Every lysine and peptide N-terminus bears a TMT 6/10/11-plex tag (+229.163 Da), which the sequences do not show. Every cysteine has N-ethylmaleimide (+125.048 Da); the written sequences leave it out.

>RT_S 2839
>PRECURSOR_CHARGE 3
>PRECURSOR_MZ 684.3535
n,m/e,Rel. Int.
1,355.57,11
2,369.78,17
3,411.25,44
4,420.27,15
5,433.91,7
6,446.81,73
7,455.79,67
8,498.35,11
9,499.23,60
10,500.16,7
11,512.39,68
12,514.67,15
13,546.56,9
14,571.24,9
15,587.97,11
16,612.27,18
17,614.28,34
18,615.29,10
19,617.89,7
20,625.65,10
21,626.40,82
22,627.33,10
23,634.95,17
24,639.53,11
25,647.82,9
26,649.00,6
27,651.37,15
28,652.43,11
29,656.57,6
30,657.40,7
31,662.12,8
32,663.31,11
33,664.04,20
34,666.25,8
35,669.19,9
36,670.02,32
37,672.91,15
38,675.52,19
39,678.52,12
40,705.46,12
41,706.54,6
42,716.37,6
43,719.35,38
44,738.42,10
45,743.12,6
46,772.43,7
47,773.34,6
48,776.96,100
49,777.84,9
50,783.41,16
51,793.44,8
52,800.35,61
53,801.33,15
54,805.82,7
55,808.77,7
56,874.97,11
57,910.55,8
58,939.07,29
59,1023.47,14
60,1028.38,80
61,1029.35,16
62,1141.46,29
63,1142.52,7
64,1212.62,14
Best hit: GHTGGVTALCWDPVQR - confident
Theoretical neutral mass: 2050.0257 Da
Precursor error: +6.3 ppm
Explained intensity: 68%
Backbone bonds with an ion: 9 of 15
Annotated peaks:
369.78  b6++
420.27  b7++
446.81  b8-H2O++
455.79  b8++
499.23  y4
500.16  y4 isotope
512.39  b9++
514.67  y7++
571.24  y8++
614.28  y5
615.29  y5 isotope
626.40  b10++
657.40  y10++
678.52  precursor-H2O+++
719.35  b11++
738.42  b6
776.96  b12++
800.35  y6
801.33  y6 isotope
874.97  b14++
910.55  b8
939.07  b15++
1023.47  b9
1028.38  y7
1029.35  y7 isotope
1141.46  y8
1142.52  y8 isotope
1212.62  y9

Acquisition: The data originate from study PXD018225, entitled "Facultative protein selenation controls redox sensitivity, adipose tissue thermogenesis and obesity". Origin (species): Mus musculus. Enzymatic digestion was performed using trypsin. Precursors were fragmented using CID; instrument: LTQ Orbitrap Velos. Fragment m/z values are accurate only to about 0.5.